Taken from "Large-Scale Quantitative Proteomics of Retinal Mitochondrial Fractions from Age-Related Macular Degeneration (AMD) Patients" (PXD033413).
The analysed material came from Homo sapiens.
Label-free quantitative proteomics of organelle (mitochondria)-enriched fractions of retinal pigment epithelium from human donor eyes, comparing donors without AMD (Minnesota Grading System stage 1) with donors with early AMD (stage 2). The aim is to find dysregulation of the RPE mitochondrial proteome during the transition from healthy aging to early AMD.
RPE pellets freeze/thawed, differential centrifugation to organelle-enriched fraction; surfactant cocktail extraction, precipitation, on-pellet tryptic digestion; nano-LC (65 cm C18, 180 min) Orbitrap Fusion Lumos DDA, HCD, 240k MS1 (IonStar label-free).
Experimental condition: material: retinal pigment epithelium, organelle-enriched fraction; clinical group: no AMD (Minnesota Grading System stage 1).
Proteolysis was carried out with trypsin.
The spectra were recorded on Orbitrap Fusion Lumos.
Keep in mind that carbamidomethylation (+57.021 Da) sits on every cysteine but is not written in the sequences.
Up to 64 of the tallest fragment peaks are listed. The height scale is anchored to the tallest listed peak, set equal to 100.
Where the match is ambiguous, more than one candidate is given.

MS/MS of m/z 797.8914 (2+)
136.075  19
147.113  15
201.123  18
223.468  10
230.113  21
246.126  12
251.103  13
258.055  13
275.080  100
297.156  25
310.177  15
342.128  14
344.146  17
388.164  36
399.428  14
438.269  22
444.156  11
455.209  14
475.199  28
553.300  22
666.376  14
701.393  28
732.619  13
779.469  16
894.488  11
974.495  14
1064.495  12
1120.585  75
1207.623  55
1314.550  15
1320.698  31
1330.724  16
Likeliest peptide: NCLSPEDIIDKYK
Conf.: very high, 99%
Modified residues: only the fixed ones | Elemental formula: C69H111N17O24S | Error: -1.6 ppm | Intensity explained: 70% | Organism: Homo sapiens | Precursor neutral mass: 1593.768 Da | Order not fixed by the main ion series: N1-C2, P5-E6
Identified fragments: imm Y = 136.075; y1 = 147.113; internal LS = 201.123; b2-NH3 = 258.055; b2 = 275.080; y2 = 310.177; internal PED = 342.128; b3 = 388.164; y3 = 438.269; internal PEDI = 455.209; b4 = 475.199; y4 = 553.300; y5 = 666.376; y6 = 779.469; y7 = 894.488; y9 = 1120.585; y10 = 1207.623; y11 = 1320.698